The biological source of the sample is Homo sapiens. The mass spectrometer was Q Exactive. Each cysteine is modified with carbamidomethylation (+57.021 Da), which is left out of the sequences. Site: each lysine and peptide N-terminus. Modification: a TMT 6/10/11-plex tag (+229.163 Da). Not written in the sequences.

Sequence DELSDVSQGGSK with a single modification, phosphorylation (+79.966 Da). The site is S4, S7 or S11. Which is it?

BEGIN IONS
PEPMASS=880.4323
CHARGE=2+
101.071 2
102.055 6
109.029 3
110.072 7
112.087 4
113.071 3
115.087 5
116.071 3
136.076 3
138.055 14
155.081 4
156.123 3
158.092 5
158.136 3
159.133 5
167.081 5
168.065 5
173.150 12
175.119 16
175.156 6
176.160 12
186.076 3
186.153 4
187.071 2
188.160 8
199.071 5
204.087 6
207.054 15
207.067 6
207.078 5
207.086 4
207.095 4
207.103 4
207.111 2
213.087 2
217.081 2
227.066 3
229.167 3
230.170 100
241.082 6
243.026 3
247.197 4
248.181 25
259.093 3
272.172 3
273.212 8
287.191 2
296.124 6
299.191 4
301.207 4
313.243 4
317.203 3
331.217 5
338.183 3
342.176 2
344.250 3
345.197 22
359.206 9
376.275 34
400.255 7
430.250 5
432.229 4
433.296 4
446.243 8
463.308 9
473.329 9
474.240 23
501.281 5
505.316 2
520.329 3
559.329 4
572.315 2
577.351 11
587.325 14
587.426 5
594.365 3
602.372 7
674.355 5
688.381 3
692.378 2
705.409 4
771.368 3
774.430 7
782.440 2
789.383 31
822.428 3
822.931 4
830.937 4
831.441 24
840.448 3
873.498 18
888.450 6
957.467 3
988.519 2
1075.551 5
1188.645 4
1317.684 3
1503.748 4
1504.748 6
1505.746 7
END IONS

Judged by b4 at 674.355, b5 at 789.383 and b6 at 888.450, the fit is to S7 and not to S4. The assignment to S7 agrees with y2 at 463.308, y4 at 577.351 and y5 at 705.409, while the assignment to S11 does not. The modification is placed on S7, which gives DELSDVS(ph)QGGSK.

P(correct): 0.99
Fragment ions: 101.071 (Imm-Q) | 102.055 (Imm-E) | 230.170 (cleaved tag) | 317.203 (a1) | 345.197 (b1) | 376.275 (y1) | 446.243 (a2) | 463.308 (y2) | 474.240 (b2) | 520.329 (y3) | 559.329 (a3) | 577.351 (y4) | 587.325 (b3) | 674.355 (b4) | 688.381 (y5-NH3) | 705.409 (y5) | 771.368 (b5-H2O) | 774.430 (y6-H3PO4) | 789.383 (b5) | 831.441 (parent-H3PO4++) | 873.498 (y7-H3PO4) | 888.450 (b6) | 957.467 (b7-H3PO4) | 988.519 (y8-H3PO4) | 1075.551 (y9-H3PO4) | 1188.645 (y10-H3PO4) | 1317.684 (y11-H3PO4)